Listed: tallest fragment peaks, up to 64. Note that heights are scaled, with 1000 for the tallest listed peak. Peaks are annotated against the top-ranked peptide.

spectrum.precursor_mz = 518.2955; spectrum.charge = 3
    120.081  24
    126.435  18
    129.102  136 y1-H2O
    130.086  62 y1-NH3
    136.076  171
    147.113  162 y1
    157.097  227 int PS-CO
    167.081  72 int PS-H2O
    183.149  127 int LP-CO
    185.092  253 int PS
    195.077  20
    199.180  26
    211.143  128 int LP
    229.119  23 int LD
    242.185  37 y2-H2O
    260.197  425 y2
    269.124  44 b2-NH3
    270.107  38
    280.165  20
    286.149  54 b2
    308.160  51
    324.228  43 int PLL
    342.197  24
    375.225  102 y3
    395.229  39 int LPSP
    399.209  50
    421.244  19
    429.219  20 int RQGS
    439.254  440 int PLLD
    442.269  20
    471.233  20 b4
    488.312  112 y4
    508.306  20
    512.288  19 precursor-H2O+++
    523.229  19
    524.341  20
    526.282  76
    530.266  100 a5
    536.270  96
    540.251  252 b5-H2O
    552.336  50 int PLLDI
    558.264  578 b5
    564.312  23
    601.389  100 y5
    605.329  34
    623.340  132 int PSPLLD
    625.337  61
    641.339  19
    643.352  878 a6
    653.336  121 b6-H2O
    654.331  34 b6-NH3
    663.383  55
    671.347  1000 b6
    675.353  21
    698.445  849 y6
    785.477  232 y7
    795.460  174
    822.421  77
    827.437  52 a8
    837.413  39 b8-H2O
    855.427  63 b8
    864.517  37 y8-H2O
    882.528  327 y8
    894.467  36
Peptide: ERQGSLPSPLLDIK (0.99)
Mass error: +1.7 ppm; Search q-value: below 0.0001; Taxon: Sordaria macrospora; Neutral mass: 1551.865 Da; Order not shown by the fragments: E1-R2, Q3-G4

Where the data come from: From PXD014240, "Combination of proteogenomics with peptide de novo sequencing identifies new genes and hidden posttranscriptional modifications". The specimen is from Sordaria macrospora. Experimental condition: strain: R19027 (wild type); genotype: wild type; genome: PRJNA391581; material: mycelium; time: 7 days; medium: BMM liquid medium; method: trypsin digestion, pH 8. Peptides were generated by digestion with trypsin.